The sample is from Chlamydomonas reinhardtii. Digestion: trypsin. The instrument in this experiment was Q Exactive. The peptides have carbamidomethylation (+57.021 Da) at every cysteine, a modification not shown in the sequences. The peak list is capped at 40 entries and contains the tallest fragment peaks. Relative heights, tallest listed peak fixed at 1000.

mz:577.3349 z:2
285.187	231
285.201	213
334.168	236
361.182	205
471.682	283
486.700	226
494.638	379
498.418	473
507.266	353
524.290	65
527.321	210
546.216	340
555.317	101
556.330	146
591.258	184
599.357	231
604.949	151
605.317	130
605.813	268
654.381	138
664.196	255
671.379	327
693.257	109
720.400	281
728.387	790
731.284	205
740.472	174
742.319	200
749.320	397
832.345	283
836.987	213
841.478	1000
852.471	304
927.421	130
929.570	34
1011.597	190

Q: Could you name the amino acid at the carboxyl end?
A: R = arginine.

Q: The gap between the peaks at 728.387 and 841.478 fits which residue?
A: Here the gap is 113.091, a match for leucine or isoleucine (L/I) with its residue mass of 113.084.

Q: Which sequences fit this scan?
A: AAGIIEVLDPR (confidence 99%)

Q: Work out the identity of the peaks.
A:
| m/z | ion |
|---|---|
| 599.357 | y5 |
| 728.387 | y6 |
| 841.478 | y7 |
| 1011.597 | y9 |
| 555.317 | b6 |
| 654.381 | b7 |
| 527.321 | a6 |

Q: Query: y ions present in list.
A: y5, y6, y7 and y9.

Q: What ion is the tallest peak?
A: At m/z 841.478: y7, corresponding to the last 7 residues (IEVLDPR), charge 1+.